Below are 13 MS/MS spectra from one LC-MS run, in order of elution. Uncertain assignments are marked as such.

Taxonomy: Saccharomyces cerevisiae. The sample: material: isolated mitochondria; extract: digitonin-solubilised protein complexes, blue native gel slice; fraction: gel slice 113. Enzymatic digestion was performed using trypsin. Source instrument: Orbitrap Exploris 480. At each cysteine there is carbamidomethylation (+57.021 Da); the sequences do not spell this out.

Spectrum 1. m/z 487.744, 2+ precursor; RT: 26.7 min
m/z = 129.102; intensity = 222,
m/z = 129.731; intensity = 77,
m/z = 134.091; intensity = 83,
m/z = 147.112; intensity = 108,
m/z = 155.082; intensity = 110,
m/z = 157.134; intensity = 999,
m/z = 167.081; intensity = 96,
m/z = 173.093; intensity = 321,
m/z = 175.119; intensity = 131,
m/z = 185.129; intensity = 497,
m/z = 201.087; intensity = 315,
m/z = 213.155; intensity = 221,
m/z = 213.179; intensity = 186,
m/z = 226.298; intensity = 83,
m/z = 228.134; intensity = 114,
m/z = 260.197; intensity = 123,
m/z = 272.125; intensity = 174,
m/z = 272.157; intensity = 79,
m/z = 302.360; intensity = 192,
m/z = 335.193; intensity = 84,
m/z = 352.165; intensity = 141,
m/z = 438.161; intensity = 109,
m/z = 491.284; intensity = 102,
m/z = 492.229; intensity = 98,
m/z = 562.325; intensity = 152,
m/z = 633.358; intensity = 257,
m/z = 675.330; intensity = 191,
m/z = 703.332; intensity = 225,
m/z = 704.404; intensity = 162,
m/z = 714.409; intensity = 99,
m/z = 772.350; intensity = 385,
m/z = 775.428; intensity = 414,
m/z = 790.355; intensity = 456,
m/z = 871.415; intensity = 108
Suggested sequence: ALSPNETS[+27.9949]K - weak, 50%; ALSPNET[+27.9949]SK - very weak, 30%
These differ only in where the modification sits.
Fragment matches, taking the likeliest candidate:
- y1-H2O, 129.102
- y1, 147.112
- a2, 157.134
- b2, 185.129
- b3, 272.157
- y6++, 352.165
- y4, 492.229
- y6, 703.332
- y7-H2O, 772.350
- y7, 790.355

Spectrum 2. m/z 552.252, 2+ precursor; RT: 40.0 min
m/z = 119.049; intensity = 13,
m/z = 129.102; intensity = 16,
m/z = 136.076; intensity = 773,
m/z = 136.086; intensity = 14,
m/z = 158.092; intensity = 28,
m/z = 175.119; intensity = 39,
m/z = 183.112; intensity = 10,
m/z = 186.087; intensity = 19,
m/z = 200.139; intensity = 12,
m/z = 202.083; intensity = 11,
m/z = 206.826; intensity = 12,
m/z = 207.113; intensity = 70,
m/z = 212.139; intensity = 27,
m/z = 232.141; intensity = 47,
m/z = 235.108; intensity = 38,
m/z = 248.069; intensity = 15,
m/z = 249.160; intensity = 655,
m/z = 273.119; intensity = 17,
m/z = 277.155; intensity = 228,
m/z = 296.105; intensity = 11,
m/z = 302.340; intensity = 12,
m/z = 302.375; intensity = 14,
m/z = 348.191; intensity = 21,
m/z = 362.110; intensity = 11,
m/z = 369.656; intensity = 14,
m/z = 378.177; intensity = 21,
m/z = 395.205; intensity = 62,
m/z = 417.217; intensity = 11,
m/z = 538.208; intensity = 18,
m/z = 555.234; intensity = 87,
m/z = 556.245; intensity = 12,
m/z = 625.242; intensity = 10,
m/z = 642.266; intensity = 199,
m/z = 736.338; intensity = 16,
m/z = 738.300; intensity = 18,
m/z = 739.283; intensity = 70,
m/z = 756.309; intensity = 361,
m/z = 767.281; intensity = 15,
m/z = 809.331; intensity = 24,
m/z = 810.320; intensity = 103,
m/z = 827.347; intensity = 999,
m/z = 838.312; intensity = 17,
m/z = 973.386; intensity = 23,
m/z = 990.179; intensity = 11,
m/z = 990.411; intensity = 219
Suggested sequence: LYANSCYGR - very strong, 99%
Elemental formula: C47H70N14O15S
Monoisotopic mass: 1102.4866 Da
Intensity explained: 95%
Source protein: L-lactate dehydrogenase (cytochrome) (CYB2, P00175)
Peptide ends: one end was not made by the enzyme
Order taken from the database: none
Fragment matches:
- imm. Y, 136.076
- y1-NH3, 158.092
- y1, 175.119
- internal AN, 186.087
- internal NS, 202.083
- internal YA-CO, 207.113
- y2, 232.141
- internal YA, 235.108
- internal SC, 248.069
- a2, 249.160
- internal ANS, 273.119
- b2, 277.155
- b3, 348.191
- internal NSC, 362.110
- y6-H2O++, 369.656
- y3-NH3, 378.177
- y3, 395.205
- y4-NH3, 538.208
- y4, 555.234
- y5-NH3, 625.242
- y5, 642.266
- y6-H2O, 738.300
- y6-NH3, 739.283
- y6, 756.309
- y7-H2O, 809.331
- y7-NH3, 810.320
- y7, 827.347
- y8-NH3, 973.386
- y8, 990.411

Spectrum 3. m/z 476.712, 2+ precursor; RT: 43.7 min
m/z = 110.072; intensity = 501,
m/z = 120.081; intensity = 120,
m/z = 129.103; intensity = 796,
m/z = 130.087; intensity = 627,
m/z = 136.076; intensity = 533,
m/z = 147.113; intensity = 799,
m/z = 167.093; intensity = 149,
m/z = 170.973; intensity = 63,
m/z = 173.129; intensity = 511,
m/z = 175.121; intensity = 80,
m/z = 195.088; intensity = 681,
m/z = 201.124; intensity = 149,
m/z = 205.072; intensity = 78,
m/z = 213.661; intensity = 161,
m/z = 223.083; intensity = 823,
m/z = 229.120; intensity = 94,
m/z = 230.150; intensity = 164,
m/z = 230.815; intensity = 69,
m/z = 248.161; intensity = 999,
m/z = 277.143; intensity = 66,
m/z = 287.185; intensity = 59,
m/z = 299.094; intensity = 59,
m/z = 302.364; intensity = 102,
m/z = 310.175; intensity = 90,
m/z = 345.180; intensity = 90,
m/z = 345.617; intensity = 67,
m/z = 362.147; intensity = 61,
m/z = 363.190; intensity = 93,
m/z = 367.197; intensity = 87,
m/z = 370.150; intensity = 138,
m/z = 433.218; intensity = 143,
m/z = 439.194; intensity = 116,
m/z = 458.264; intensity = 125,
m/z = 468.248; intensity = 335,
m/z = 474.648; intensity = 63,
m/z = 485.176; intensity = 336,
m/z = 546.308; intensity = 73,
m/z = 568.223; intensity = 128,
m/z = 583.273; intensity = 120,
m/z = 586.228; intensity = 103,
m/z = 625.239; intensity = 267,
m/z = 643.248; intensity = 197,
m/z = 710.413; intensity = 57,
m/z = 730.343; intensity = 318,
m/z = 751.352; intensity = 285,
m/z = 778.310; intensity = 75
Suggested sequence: [+27.9949]-GHFDTGYK - strong, 90%
Elemental formula: C43H57N11O14
Monoisotopic mass: 951.4086 Da
Intensity explained: 64%
Source protein: Succinate--CoA ligase [ADP-forming] subunit beta, mitochondrial (LSC2, P53312)
Order taken from the database: G1-H2
Fragment matches:
- imm. H, 110.072
- imm. F, 120.081
- y1-H2O, 129.103
- y1-NH3, 130.087
- imm. Y, 136.076
- y1, 147.113
- a2, 195.088
- b2-H2O, 205.072
- b2, 223.083
- y2, 310.175
- y3, 367.197
- b3, 370.150
- y4, 468.248
- b4, 485.176
- b5-H2O, 568.223
- y5, 583.273
- b5, 586.228
- b6-H2O, 625.239
- b6, 643.248
- y6, 730.343

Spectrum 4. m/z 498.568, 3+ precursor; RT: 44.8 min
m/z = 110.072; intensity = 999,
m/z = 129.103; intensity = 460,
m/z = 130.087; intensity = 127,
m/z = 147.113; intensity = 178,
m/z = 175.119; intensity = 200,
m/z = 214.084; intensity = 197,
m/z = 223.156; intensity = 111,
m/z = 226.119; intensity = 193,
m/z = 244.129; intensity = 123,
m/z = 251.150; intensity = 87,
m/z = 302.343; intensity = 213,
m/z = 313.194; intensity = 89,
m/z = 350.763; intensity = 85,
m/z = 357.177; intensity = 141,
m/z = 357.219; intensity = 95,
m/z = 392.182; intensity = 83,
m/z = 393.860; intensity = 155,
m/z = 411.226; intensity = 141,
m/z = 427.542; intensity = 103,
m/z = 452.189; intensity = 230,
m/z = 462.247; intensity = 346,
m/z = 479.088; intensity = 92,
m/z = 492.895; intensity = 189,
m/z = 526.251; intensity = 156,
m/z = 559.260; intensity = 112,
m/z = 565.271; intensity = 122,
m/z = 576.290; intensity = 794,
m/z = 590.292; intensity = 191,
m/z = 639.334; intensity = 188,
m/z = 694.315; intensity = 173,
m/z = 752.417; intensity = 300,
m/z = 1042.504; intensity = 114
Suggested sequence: [+27.9949]-GQTHIESHNWTR - strong, 85%
Elemental formula: C63H92N22O21
Monoisotopic mass: 1492.6807 Da
Intensity explained: 64%
Source protein: Aminomethyltransferase, mitochondrial (GCV1, P48015)
Order taken from the database: G1-Q2, W10-T11
Fragment matches:
- imm. H, 110.072
- y1, 175.119
- b2, 214.084
- internal HI-CO, 223.156
- internal HI, 251.150
- y5++, 357.177
- y6-NH3++, 392.182
- y9+++, 393.860
- y10+++, 427.542
- b4, 452.189
- y3, 462.247
- precursor-NH3+++, 492.895
- y4-NH3, 559.260
- b5, 565.271
- y4, 576.290
- y9++, 590.292
- b6, 694.315
- y8, 1042.504

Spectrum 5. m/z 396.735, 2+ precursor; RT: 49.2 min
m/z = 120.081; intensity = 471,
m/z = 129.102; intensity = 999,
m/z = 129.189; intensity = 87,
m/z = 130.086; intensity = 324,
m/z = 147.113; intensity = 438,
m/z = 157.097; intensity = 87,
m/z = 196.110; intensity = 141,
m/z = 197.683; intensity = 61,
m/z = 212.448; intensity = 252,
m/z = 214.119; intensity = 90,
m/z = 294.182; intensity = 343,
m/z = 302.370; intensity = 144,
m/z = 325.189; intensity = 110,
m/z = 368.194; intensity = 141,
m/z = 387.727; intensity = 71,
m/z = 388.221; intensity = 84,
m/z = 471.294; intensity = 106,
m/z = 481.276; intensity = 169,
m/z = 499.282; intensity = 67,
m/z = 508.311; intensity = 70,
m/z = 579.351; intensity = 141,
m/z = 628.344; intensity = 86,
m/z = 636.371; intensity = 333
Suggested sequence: [+27.9949]-KGATLFK - strong, 90%
Elemental formula: C37H61N9O10
Monoisotopic mass: 791.4541 Da
Intensity explained: 86%
Order taken from the database: T4-L5
Fragment matches:
- imm. F, 120.081
- a1, 129.102
- y1-NH3, 130.086
- y1, 147.113
- b1, 157.097
- b2-H2O, 196.110
- b2, 214.119
- y2, 294.182
- b4-H2O, 368.194
- precursor-H2O++, 387.727
- precursor-NH3++, 388.221
- a5, 471.294
- b5-H2O, 481.276
- b5, 499.282
- y4, 508.311
- y5, 579.351
- b6-H2O, 628.344
- y6, 636.371

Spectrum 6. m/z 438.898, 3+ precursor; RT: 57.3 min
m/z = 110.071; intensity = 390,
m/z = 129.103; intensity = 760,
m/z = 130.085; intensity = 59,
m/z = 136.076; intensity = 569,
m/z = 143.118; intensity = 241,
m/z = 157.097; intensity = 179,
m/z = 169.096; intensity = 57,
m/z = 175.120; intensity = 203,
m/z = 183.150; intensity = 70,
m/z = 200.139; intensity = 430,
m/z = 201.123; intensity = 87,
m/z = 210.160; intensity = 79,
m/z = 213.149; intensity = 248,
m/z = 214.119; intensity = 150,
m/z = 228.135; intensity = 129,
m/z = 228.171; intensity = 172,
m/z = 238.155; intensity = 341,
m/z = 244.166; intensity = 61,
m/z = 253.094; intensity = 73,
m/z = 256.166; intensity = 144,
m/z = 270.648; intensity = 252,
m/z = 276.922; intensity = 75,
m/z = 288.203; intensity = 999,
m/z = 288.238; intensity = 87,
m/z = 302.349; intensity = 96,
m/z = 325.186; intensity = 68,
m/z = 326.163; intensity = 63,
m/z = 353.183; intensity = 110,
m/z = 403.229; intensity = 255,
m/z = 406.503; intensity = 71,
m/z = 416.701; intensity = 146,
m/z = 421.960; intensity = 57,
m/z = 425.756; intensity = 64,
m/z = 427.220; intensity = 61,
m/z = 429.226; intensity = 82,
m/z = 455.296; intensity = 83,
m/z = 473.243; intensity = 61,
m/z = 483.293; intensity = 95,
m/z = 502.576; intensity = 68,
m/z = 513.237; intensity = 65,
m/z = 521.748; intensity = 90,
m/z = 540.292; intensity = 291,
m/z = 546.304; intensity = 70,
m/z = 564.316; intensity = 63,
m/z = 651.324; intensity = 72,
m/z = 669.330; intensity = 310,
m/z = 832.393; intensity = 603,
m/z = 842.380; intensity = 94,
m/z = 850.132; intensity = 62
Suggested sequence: [+27.9949]-KVNIYEHDLR - moderate, 70%
Fragment matches:
- imm. H, 110.071
- a1, 129.103
- imm. Y, 136.076
- b1, 157.097
- y1, 175.120
- internal NI-CO, 200.139
- internal VN, 214.119
- internal NI, 228.135
- a2, 228.171
- b2-H2O, 238.155
- internal HD, 253.094
- b2, 256.166
- y4++, 270.648
- y2, 288.203
- y5-H2O++, 326.163
- b3-NH3, 353.183
- y3, 403.229
- y6++, 416.701
- a4, 455.296
- y7++, 473.243
- b4, 483.293
- y8-NH3++, 521.748
- y4, 540.292
- y5-H2O, 651.324
- y5, 669.330
- y6, 832.393

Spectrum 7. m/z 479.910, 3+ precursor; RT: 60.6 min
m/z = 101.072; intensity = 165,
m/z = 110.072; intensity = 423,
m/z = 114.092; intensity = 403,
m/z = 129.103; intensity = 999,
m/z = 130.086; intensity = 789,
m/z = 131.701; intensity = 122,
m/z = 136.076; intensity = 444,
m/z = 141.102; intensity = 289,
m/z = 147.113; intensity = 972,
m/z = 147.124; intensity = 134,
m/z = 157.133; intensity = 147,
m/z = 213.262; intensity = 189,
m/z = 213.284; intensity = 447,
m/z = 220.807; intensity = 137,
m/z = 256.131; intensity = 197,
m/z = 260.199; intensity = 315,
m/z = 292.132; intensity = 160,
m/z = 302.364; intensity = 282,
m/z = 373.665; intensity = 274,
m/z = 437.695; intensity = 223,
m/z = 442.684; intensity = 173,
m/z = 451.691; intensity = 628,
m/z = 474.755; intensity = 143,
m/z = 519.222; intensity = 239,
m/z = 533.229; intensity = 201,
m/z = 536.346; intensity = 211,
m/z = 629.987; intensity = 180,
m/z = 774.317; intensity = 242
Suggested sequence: [+27.9949]-LNEHDHQYLIK - strong, 85%
Elemental formula: C64H96N18O20
Monoisotopic mass: 1436.7048 Da
Intensity explained: 69%
Source protein: ER membrane protein complex subunit 1 (EMC1, P25574)
Order taken from the database: L1-N2, E3-H6
Fragment matches:
- imm. Q, 101.072
- imm. H, 110.072
- a1, 114.092
- y1-H2O, 129.103
- y1-NH3, 130.086
- imm. Y, 136.076
- y1, 147.113
- b2, 256.131
- y2, 260.199
- internal QY, 292.132
- b7-H2O++, 442.684
- b7++, 451.691
- b8++, 533.229
- y4, 536.346
- b6, 774.317

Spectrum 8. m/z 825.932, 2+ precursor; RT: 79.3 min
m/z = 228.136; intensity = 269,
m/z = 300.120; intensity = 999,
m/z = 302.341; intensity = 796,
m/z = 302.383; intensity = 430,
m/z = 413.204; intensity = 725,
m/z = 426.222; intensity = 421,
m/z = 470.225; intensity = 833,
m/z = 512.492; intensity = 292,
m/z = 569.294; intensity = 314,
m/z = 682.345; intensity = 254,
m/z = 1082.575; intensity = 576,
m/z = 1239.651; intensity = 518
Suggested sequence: [+27.9949]-AAEIGVSGVVLSNHGGR - weak, 40%
Fragment matches:
- b3, 300.120
- b4, 413.204
- y4, 426.222
- b5, 470.225
- b6, 569.294
- y11, 1082.575

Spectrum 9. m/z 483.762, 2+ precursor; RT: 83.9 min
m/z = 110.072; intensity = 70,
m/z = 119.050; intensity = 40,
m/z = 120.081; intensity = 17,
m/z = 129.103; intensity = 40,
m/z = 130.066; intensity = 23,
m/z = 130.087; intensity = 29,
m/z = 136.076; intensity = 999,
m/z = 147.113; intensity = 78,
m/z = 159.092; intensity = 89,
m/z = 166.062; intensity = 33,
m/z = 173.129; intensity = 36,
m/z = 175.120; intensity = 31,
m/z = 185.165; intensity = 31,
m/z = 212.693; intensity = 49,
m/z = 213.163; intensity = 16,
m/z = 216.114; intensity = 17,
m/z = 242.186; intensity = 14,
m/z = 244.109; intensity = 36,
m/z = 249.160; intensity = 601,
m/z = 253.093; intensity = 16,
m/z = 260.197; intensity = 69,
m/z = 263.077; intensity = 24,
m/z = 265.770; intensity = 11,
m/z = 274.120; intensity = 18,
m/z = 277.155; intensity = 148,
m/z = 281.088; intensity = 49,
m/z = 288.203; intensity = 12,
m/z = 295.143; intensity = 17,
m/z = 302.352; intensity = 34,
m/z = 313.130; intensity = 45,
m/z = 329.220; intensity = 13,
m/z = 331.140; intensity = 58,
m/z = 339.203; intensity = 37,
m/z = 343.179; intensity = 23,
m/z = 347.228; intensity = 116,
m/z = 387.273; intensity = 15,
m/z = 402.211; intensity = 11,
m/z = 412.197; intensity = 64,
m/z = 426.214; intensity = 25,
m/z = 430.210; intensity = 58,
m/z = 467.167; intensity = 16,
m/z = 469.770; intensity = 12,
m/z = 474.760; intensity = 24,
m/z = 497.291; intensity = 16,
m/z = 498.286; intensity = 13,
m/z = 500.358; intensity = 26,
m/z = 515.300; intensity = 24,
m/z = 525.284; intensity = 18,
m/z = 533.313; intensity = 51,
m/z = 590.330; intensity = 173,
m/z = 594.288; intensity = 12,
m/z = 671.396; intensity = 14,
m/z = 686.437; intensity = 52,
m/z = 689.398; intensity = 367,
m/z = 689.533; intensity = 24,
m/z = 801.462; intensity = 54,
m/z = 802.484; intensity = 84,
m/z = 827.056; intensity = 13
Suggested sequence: [+27.9949]-HDWIVLR - weak, 40%
Fragment matches:
- imm. H, 110.072
- imm. W, 159.092
- b1, 166.062
- y1, 175.120
- a2, 253.093
- b2-H2O, 263.077
- b2, 281.088
- y2, 288.203
- y3, 387.273
- b3, 467.167
- precursor-H2O++, 474.760
- y4, 500.358
- y5, 686.437
- y6, 801.462

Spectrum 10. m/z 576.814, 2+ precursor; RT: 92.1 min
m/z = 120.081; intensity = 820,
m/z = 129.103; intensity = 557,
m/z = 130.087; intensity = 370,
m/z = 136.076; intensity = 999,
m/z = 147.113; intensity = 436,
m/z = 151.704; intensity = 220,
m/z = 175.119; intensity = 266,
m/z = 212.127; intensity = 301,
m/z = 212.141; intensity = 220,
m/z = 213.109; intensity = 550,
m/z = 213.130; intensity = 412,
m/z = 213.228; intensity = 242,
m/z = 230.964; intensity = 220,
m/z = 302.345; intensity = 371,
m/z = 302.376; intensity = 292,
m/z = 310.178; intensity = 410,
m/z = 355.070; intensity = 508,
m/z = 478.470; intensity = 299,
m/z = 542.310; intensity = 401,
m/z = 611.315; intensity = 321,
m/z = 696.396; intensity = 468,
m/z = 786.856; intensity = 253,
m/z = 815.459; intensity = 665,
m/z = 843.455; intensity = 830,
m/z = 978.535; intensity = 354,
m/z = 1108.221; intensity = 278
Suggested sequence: [+27.9949]-RPLFPGFYK - moderate, 75%
Fragment matches:
- imm. F, 120.081
- y1-H2O, 129.103
- y1-NH3, 130.087
- imm. Y, 136.076
- y1, 147.113
- y2, 310.178
- b4, 542.310
- y5, 611.315
- a7, 815.459
- b7, 843.455

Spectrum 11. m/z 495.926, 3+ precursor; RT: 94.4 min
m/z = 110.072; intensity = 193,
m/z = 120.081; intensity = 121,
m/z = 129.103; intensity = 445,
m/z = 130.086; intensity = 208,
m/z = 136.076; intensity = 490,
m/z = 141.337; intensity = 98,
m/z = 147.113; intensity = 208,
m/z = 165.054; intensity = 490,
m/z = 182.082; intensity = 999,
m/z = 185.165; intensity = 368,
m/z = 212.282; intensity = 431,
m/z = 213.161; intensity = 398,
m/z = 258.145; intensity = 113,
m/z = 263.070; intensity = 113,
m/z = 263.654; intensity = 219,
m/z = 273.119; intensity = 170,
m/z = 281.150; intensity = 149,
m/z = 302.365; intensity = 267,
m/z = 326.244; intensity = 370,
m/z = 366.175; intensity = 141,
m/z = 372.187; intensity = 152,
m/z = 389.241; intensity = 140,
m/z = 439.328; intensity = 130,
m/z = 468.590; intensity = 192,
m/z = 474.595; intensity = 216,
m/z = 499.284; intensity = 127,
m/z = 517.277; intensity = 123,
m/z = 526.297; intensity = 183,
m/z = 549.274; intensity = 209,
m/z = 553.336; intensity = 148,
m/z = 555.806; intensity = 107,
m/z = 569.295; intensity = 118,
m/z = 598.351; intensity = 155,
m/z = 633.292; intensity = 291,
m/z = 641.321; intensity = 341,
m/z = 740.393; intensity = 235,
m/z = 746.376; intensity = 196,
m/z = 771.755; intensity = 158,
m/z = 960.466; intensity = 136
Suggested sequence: M[+15.9949]S[+27.9949]LKEIVDHLEK - weak, 55%; [+27.9949]-M[+15.9949]SLKEIVDHLEK - very weak, 35%
These differ only in where the modification sits.
Source protein: 2-oxoglutarate dehydrogenase, mitochondrial (KGD1, P20967)
Fragment matches, taking the likeliest candidate:
- imm. H, 110.072
- y1-H2O, 129.103
- y1-NH3, 130.086
- y1, 147.113
- y2-H2O, 258.145
- b2, 263.070
- y4++, 263.654
- internal DHL, 366.175
- y3, 389.241
- precursor-CH4SO+++, 474.595
- y4, 526.297
- b9++, 549.274
- y9++, 555.806
- b5-CH4SO, 569.295
- b5, 633.292
- y5, 641.321
- y6, 740.393
- b6, 746.376
- b8, 960.466

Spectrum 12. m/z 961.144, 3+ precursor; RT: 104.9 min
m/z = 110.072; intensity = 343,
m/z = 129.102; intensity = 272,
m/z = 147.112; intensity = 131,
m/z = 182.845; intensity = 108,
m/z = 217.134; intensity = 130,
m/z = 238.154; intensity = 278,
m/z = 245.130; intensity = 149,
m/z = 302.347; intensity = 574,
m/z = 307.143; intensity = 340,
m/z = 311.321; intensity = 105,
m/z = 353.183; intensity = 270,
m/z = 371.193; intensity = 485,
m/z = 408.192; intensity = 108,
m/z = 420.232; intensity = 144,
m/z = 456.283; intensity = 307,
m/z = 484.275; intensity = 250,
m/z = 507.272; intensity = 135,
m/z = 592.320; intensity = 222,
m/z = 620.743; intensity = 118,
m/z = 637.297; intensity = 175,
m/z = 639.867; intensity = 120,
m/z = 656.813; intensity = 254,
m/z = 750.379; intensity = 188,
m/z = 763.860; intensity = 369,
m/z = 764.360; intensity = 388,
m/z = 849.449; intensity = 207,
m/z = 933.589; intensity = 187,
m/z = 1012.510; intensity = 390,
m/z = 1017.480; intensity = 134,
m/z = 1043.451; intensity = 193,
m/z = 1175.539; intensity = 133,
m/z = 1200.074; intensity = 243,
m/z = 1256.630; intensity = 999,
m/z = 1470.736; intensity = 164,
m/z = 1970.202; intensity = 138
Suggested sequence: [+27.9949]-KVDISTDMLGSHVDVPFYVSATALCK - strong, 85%
Elemental formula: C127H201N31O41S2
Monoisotopic mass: 2880.4038 Da
Intensity explained: 69%
Source protein: L-lactate dehydrogenase (cytochrome) (CYB2, P00175)
Order taken from the database: K1-D3, S5-H12, P16-F17, S20-A23
Fragment matches:
- imm. H, 110.072
- a1, 129.102
- y1, 147.112
- b2-H2O, 238.154
- internal ML, 245.130
- y2, 307.143
- b3-H2O, 353.183
- b3, 371.193
- internal PFY, 408.192
- y3, 420.232
- a4, 456.283
- b4, 484.275
- b12++, 656.813
- y7, 750.379
- b14++, 763.860
- b14++ M+1, 764.360
- y8, 849.449
- y9, 1012.510
- y11, 1256.630
- y13, 1470.736

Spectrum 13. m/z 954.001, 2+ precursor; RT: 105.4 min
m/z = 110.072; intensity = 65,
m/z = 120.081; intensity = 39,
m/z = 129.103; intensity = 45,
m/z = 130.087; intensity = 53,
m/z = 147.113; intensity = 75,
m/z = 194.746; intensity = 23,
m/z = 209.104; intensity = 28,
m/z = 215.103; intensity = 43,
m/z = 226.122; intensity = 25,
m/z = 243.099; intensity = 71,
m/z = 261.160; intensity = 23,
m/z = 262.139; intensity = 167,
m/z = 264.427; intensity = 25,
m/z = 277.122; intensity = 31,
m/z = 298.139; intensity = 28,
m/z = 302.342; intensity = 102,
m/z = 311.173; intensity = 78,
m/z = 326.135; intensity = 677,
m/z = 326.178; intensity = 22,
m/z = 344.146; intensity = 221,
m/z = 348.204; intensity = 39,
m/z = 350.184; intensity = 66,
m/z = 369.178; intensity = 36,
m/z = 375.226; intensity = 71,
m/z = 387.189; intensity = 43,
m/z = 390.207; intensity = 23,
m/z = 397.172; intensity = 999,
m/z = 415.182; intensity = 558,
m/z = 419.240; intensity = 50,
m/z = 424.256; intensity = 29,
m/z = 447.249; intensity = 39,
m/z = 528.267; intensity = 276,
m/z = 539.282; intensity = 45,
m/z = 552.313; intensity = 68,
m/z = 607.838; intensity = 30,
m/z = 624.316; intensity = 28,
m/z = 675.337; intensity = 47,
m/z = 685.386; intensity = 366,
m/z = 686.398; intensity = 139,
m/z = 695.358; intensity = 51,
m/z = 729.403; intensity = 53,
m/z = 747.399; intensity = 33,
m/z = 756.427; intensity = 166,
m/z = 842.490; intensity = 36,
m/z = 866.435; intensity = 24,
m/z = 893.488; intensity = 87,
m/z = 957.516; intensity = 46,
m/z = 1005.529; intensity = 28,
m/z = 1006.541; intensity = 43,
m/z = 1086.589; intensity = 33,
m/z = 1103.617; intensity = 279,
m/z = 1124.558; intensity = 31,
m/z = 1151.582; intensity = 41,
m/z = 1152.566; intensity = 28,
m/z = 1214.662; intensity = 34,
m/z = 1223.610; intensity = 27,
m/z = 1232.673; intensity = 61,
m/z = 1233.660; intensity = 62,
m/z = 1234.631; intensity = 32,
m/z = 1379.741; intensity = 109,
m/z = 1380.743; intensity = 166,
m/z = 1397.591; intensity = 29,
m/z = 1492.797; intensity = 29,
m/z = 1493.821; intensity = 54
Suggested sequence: [+27.9949]-DVTAIFEPLHAPNVIDK - strong, 90%
Elemental formula: C87H135N21O27
Monoisotopic mass: 1905.9836 Da
Intensity explained: 82%
Source protein: L-lactate dehydrogenase (cytochrome) (CYB2, P00175)
Order taken from the database: D1-V2, P8-L9, P12-V14
Fragment matches:
- imm. H, 110.072
- imm. F, 120.081
- y1-H2O, 129.103
- y1-NH3, 130.087
- y1, 147.113
- internal HA, 209.104
- a2, 215.103
- b2, 243.099
- internal IF, 261.160
- y2, 262.139
- internal PNV, 311.173
- b3-H2O, 326.135
- b3, 344.146
- internal PLH, 348.204
- y3, 375.226
- a4, 387.189
- b4-H2O, 397.172
- b4, 415.182
- internal PLHA, 419.240
- internal PNVI, 424.256
- y8++, 447.249
- b5, 528.267
- internal PNVID, 539.282
- y10++, 552.313
- y11-H2O++, 607.838
- b6, 675.337
- y6, 685.386
- y7, 756.427
- y8, 893.488
- y10-NH3, 1086.589
- y10, 1103.617
- b10, 1151.582
- y11-H2O, 1214.662
- y11, 1232.673
- y12, 1379.741
- y12 M+1, 1380.743
- y13, 1492.797